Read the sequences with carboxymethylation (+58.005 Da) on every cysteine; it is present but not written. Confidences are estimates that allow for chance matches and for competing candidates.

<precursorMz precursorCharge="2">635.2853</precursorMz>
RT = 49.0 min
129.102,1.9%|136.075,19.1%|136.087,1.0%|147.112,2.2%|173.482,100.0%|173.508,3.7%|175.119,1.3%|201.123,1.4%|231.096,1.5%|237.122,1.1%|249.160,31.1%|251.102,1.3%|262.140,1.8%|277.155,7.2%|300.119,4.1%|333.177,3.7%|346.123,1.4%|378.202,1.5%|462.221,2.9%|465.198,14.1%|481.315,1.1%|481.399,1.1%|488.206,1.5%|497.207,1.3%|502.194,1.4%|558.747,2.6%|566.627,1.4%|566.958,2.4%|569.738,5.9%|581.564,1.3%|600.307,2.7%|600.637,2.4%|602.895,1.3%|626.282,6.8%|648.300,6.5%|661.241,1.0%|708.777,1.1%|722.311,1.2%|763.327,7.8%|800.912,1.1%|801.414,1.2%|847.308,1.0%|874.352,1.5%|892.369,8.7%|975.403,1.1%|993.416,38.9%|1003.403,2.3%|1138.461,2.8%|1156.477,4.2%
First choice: LYTEDWEADK
Assignment confidence: 99%
Modified residues: none; Error: -0.0 ppm; Bonds covered: 9 of 9; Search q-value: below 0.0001; Neutral mass: 1268.556 Da; Order not shown by the fragments: none
Matched peaks: y1 at 147.112, y2 at 262.140, y3 at 333.177, y4 at 462.221, y5 at 648.300, y6 at 763.327, y7 at 892.369, y8 at 993.416, y8++ at 497.207, y9 at 1156.477, b2 at 277.155, b3 at 378.202, y1-H2O at 129.102, y7-H2O at 874.352, y8-H2O at 975.403, y8-H2O++ at 488.206, y9-H2O at 1138.461, y9-H2O++ at 569.738, a2 at 249.160, precursor-H2O++ at 626.282, internal TE at 231.096, internal TED at 346.123, internal DWEA at 502.194, Imm-Y at 136.075

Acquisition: The sample under study is from Sus scrofa. Sample conditions: material: vocal fold; treatment: decellularized. The proteins had been digested by trypsin. Source instrument: Orbitrap Fusion.